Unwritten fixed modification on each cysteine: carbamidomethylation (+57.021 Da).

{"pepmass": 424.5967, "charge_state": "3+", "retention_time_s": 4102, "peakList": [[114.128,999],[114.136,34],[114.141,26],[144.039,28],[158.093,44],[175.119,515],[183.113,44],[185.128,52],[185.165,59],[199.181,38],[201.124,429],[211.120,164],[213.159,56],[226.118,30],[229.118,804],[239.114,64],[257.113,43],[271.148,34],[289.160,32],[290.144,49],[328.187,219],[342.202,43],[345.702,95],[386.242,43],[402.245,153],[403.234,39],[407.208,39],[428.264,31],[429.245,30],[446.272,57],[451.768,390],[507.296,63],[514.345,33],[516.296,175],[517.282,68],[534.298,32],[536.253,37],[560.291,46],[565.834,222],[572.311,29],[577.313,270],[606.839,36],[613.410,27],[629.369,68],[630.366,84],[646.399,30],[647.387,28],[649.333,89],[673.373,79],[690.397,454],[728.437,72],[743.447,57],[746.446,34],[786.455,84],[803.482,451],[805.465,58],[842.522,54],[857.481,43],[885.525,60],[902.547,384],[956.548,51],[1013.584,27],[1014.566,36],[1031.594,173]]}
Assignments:
ion	m/z
a1	114.128
y1-NH3	158.093
y1	175.119
int. VL-CO	185.165
int. VE-CO	201.124
int. VL	213.159
int. VE	229.118
y4 2+	289.160
y2	290.144
int. VEV	328.187
int. EVL	342.202
y5 2+	345.702
y6 2+	402.245
y3-H2O	428.264
y3-NH3	429.245
y3	446.272
y8-H2O 2+	507.296
int. LLMK[Dimethyl]	514.345
y8 2+	516.296
y4-NH3	560.291
y9 2+	565.834
y4	577.313
y5-NH3	673.373
y5	690.397
y6-NH3	786.455
y6	803.482
y7-NH3	885.525
y7	902.547
y8-H2O	1013.584
y8-NH3	1014.566
y8	1031.594
Call: [Dimethyl]-IVEVLLMK[Dimethyl]DR
Estimated probability: 90%
Competing matches: none close
Modified residues: dimethylation on the N-terminus and dimethylation on K8
Mass error: -0.0 ppm
Protein: RNA-binding motif protein, X chromosome (Rbmx, Q9WV02)
Protein positions: 34-43
Taxon: Mus musculus
Stretches of unproven order: none

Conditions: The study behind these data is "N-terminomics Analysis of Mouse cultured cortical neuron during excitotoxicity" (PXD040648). The sample was sourced from Mus musculus. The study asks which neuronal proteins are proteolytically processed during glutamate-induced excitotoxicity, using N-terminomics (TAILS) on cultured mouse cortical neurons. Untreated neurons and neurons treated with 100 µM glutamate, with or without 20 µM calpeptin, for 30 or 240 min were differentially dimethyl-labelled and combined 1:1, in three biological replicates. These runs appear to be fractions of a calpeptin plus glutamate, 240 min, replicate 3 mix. Experimental condition: strain: C57BL/6; material: primary cortical neurons (embryonic, 7 days in vitro); medium: neurobasal medium with B27; extract: N-terminal peptide enrichment (TAILS); fraction: fraction 2. The digest was prepared with trypsin. Mass spectrometer LTQ Orbitrap, fragmentation HCD.